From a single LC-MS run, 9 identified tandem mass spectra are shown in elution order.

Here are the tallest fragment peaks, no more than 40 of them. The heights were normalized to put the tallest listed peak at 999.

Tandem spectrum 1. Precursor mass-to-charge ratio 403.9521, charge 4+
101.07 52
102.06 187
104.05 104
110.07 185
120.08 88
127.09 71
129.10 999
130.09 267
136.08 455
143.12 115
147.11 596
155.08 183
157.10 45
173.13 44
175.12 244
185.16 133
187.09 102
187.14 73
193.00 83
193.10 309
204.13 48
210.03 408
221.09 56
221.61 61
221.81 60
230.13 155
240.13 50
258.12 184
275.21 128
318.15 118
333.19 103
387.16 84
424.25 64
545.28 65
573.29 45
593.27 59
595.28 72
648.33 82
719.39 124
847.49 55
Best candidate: PGYSTEMKEESVKK
Conf.: probable, 90%
Annotation:
- y1-H2O, 129.10
- y1, 147.11
- imm Y, 136.08
- y1-NH3, 130.09
- imm E, 102.06
- b2, 155.08
- y2, 275.21
- y6, 719.39
- b3, 318.15
- imm M, 104.05
- b4-H2O, 387.16
- y11²⁺, 648.33
- a2, 127.09
- y9-H2O²⁺, 545.28
- y7²⁺, 424.25
- y7, 847.49

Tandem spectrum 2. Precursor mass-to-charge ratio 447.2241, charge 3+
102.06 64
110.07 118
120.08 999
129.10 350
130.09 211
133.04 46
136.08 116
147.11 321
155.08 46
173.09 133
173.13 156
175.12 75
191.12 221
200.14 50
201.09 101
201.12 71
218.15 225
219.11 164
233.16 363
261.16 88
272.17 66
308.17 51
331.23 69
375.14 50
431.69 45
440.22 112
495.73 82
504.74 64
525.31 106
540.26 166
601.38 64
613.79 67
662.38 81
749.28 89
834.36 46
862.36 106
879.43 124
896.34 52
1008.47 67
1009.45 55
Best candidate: IFAEGC[Carbamidomethyl]HGHLAK
Conf.: confident, 99%
Annotation:
- imm F, 120.08
- a2, 233.16
- y1-H2O, 129.10
- y1, 147.11
- y2, 218.15
- int. FA-CO, 191.12
- y1-NH3, 130.09
- y10²⁺, 540.26
- int. FA, 219.11
- int. AE-CO, 173.09
- y8, 879.43
- imm H, 110.07
- y8²⁺, 440.22
- y5, 525.31
- int. AE, 201.09
- b2, 261.16
- y9-H2O²⁺, 495.73
- y2-NH3, 201.12
- y3, 331.23
- y11²⁺, 613.79
- y9, 1008.47
- imm E, 102.06
- y9²⁺, 504.74
- int. GHL, 308.17
- y2-H2O, 200.14
- imm C(cam), 133.04

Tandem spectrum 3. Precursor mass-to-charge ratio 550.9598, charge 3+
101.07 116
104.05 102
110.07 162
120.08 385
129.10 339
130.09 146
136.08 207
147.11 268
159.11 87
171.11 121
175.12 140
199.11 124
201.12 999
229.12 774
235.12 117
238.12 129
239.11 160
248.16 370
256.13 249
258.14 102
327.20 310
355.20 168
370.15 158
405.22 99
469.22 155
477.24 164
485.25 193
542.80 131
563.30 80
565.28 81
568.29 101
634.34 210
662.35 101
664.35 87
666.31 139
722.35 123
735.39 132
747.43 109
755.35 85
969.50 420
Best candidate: DLVPTGVPHAVTTDTK
Conf.: confident, 99%
Annotation:
- a2, 201.12
- b2, 229.12
- y9, 969.50
- y2, 248.16
- y1-H2O, 129.10
- y1, 147.11
- int. PTG, 256.13
- y9²⁺, 485.25
- int. VPTG, 355.20
- imm H, 110.07
- y1-NH3, 130.09
- y7, 735.39
- int. PTG-H2O, 238.12
- int. PT, 199.11
- int. AV, 171.11
- int. PH, 235.12
- int. TGV, 258.14
- y13²⁺, 662.35
- y6, 664.35
- y5, 565.28
- y11²⁺, 563.30

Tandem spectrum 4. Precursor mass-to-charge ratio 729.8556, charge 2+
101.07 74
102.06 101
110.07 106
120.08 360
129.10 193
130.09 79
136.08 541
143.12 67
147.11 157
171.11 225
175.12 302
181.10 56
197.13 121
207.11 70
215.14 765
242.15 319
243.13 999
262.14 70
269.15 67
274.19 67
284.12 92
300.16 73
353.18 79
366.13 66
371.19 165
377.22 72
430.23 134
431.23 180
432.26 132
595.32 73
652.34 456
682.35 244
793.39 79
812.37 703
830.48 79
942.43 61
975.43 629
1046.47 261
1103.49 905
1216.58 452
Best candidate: LELGAYC[Carbamidomethyl]GYSAVR
Conf.: confident, 99%
Annotation:
- b2, 243.13
- y10, 1103.49
- a2, 215.14
- y7, 812.37
- y8, 975.43
- imm Y, 136.08
- y6, 652.34
- y11, 1216.58
- int. LGA, 242.15
- y1, 175.12
- y9, 1046.47
- int. LG, 171.11
- int. ELGA, 371.19
- y4, 432.26
- imm E, 102.06
- int. ELG, 300.16
- y5, 595.32
- y2, 274.19
- int. LG-CO, 143.12

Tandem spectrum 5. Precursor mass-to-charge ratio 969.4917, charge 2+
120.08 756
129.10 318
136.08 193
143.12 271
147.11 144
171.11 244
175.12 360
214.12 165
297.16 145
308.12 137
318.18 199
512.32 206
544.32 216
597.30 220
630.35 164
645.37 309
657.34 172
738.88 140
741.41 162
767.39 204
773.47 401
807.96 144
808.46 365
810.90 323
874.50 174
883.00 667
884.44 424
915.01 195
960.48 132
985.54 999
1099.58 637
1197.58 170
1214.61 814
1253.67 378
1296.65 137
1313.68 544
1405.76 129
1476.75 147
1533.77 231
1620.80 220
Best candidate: GIFSGYVDNPDKTAANIR
Conf.: confident, 99%
Annotation:
- y9, 985.54
- y11, 1214.61
- imm F, 120.08
- y10, 1099.58
- y12, 1313.68
- y16²⁺, 884.44
- y7, 773.47
- y1, 175.12
- y15²⁺, 810.90
- y6, 645.37
- a2, 143.12
- b2, 171.11
- y14, 1533.77
- y15, 1620.80
- y5, 544.32
- y14²⁺, 767.39
- b3, 318.18
- imm Y, 136.08
- y12²⁺, 657.34
- y11-NH3, 1197.58
- y13, 1476.75
- y13²⁺, 738.88
- int. SGY, 308.12
- y12-NH3, 1296.65
- p-H2O²⁺, 960.48

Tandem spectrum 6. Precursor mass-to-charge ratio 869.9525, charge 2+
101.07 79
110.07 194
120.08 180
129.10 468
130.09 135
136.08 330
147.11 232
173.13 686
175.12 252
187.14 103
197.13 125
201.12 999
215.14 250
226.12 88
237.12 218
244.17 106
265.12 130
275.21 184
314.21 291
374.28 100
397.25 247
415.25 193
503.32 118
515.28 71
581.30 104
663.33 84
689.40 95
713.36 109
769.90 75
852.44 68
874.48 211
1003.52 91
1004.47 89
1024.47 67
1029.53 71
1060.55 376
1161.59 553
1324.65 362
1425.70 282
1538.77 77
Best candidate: SLLTYTGEGQWEVKK
Conf.: confident, 99%
Annotation:
- b2, 201.12
- a2, 173.13
- y10, 1161.59
- y1-H2O, 129.10
- y9, 1060.55
- y11, 1324.65
- imm Y, 136.08
- b3, 314.21
- y12, 1425.70
- int. LT, 215.14
- b4-H2O, 397.25
- y1, 147.11
- int. TY-CO, 237.12
- y7, 874.48
- b4, 415.25
- y2, 275.21
- y1-NH3, 130.09
- int. TY, 265.12
- int. LT-H2O, 197.13
- y4, 503.32
- y12²⁺, 713.36
- y10²⁺, 581.30
- int. LT-CO, 187.14
- y3, 374.28
- y5, 689.40
- y8, 1003.52
- imm Q, 101.07
- y13, 1538.77
- y13²⁺, 769.90

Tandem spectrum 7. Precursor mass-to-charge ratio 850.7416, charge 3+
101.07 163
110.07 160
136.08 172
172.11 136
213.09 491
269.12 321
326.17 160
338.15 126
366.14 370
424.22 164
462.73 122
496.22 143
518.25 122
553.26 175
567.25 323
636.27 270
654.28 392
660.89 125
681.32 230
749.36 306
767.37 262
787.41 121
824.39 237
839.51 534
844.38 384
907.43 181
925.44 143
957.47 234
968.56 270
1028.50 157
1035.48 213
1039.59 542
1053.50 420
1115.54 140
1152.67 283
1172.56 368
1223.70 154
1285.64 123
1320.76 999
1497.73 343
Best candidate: HGDSVASLGTQPDLGSALYQENYK
Conf.: confident, 99%
Annotation:
- int. PD, 213.09
- b11, 1053.50
- b7, 654.28
- y6, 844.38
- y10, 1172.56
- y13, 1497.73
- b6, 567.25
- y13²⁺, 749.36
- b7-H2O, 636.27
- b8, 767.37
- b9, 824.39
- y7, 957.47
- y5, 681.32
- b11-H2O, 1035.48
- b10-H2O, 907.43
- y4, 553.26
- imm Y, 136.08
- y3, 424.22
- imm Q, 101.07
- int. PDL, 326.17
- imm H, 110.07
- y8, 1028.50
- b10, 925.44
- b5, 496.22
- y9, 1115.54
- y11, 1285.64
- b11-H2O²⁺, 518.25

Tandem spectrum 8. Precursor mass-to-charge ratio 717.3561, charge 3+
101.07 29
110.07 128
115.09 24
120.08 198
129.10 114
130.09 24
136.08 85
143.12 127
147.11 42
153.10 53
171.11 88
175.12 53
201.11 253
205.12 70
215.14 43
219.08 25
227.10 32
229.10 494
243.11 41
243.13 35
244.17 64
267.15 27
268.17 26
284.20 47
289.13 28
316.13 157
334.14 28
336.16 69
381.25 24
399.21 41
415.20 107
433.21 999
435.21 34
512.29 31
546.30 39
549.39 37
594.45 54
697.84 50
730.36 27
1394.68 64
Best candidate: GLLENQTPEFFQDVC[Carbamidomethyl]KPK
Conf.: probable, 90%
Annotation:
- imm F, 120.08
- a2, 143.12
- y1-H2O, 129.10
- b2, 171.11
- y11, 1394.68
- y2, 244.17
- b2-H2O, 153.10
- y11²⁺, 697.84
- b3, 284.20
- y1, 147.11
- imm Q, 101.07
- y1-NH3, 130.09

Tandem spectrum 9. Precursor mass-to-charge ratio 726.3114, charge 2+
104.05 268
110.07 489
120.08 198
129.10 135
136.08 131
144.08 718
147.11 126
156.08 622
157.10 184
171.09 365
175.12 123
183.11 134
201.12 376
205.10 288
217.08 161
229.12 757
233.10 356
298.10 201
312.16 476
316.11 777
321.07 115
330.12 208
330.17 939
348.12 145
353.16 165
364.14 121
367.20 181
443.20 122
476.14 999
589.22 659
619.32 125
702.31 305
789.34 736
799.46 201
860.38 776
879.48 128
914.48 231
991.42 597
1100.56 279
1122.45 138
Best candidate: LDTMMASLLC[Carbamidomethyl]C[Carbamidomethyl]H
Conf.: confident, 99%
Annotation:
- y3, 476.14
- b3, 330.17
- y2, 316.11
- y7, 860.38
- b2, 229.12
- y6, 789.34
- y4, 589.22
- y1, 156.08
- y8, 991.42
- imm H, 110.07
- b3-H2O, 312.16
- a2, 201.12
- int. TM, 233.10
- y5, 702.31
- int. TM-CO, 205.10
- imm M, 104.05
- y2-H2O, 298.10
- int. DT, 217.08
- int. DTM, 348.12
- y9, 1122.45
- b4-H2O, 443.20
- int. TMM, 364.14
- int. C[Carbamidomethyl]C[Carbamidomethyl], 321.07

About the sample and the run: This one is from Homo sapiens. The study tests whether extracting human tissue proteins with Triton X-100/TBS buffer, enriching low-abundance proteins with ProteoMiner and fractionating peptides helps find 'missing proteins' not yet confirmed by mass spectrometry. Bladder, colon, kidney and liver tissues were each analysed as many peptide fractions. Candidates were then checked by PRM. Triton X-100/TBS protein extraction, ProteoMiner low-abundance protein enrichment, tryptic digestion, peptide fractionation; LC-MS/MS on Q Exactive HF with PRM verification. Sample conditions: material: liver tissue; method: LC-MS/MS, Q Exactive HF. Fragmentation was done with HCD.